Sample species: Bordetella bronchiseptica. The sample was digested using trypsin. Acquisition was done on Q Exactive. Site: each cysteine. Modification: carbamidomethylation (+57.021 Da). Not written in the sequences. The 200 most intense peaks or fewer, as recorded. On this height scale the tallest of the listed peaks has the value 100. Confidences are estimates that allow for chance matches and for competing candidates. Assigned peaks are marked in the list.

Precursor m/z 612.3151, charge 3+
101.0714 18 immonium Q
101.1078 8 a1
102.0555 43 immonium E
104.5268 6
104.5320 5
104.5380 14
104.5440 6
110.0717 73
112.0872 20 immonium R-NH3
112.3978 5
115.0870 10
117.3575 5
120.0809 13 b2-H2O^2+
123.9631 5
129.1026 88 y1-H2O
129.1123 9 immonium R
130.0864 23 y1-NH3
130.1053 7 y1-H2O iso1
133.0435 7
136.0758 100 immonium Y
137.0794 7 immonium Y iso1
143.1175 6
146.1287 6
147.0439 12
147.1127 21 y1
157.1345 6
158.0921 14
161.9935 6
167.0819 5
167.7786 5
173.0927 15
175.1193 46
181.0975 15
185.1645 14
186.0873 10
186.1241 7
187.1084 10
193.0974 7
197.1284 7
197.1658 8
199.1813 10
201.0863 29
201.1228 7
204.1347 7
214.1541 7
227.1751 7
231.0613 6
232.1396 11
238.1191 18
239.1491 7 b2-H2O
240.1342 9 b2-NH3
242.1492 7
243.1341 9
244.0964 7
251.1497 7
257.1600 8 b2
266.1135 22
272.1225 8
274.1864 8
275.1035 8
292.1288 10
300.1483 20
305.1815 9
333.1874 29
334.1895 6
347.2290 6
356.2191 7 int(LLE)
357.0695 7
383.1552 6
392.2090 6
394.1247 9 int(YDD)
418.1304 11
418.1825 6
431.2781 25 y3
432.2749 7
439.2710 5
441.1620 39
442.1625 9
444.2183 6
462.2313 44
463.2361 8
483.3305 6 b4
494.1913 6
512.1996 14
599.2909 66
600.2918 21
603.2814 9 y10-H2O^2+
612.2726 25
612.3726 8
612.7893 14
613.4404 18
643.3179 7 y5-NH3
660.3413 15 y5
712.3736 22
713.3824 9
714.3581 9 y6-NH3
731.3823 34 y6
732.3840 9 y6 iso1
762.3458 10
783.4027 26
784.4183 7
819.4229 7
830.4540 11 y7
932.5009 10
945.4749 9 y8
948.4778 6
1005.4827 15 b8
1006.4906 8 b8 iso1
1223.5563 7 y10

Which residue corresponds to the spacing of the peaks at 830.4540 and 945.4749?
The gap is 115.0209, which matches aspartate (D), residue mass 115.0269.

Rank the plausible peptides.
  KQLLEYDDVANDQRK | confident